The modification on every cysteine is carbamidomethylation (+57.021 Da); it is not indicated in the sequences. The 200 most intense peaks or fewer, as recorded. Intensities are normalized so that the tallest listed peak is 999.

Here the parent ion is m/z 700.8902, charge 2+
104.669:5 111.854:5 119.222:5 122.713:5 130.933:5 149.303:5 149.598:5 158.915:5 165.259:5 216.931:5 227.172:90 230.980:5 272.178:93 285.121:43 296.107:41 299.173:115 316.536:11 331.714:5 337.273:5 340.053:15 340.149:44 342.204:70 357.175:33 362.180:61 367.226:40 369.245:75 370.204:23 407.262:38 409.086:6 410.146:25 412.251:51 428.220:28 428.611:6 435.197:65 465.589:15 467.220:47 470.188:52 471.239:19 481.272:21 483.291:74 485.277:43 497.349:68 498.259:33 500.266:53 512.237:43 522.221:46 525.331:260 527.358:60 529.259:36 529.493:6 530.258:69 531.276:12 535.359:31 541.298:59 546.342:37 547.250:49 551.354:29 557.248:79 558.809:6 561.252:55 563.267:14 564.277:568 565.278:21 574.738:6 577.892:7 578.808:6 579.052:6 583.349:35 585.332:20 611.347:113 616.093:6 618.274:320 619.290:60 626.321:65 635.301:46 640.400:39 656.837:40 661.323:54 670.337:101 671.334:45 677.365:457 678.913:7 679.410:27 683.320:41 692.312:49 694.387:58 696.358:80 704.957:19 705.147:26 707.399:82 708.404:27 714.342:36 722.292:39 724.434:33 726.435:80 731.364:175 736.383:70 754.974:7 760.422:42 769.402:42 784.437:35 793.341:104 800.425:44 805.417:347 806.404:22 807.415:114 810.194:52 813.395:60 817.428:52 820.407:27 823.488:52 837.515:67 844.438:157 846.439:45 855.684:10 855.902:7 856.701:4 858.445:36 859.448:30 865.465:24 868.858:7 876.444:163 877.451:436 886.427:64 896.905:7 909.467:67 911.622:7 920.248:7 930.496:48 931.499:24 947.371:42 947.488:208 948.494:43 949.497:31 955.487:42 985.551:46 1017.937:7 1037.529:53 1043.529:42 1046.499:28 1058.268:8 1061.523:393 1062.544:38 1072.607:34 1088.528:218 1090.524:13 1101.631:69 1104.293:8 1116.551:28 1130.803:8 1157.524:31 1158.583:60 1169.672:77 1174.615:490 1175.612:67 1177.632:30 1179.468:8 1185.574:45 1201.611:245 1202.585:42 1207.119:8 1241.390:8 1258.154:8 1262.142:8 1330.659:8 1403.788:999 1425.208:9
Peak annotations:
y3 +EYR: 467.220
y4 +P: 564.277
y5 +I: 677.365
y6 +Q: 805.417
y7 +A: 876.444
y8 +A: 947.488
y9 +N: 1061.523
y9++: 531.276
y10 +L: 1174.615
b2 +LI: 227.172
b5 +LNA: 525.331
b7 +AQ: 724.434
b8 +I: 837.515
y4-NH3: 547.250
y7-H2O: 858.445
y9-H2O: 1043.529
y10-H2O++: 578.808
b7-NH3: 707.399
internal LNAA: 370.204
internal ILNA: 412.251
y4 M+1: 565.278
b7-NH3 M+1: 708.404
y7-H2O M+1: 859.448
y8 M+1: 948.494
y8 M+2: 949.497
y10 M+1: 1175.612
Assignment: LILNAAQIPEYR (99%)
Formula: C64H105N17O18; Precursor error: -11.8 ppm; Explained intensity: 33%; Bond coverage: 8 of 11; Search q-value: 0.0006; Measured neutral mass: 1399.766 Da; Specificity: one end was not made by the enzyme; Order not fixed by the main ion series: E10-R12

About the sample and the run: Proteolysis: trypsin. Instrument = timsTOF Pro.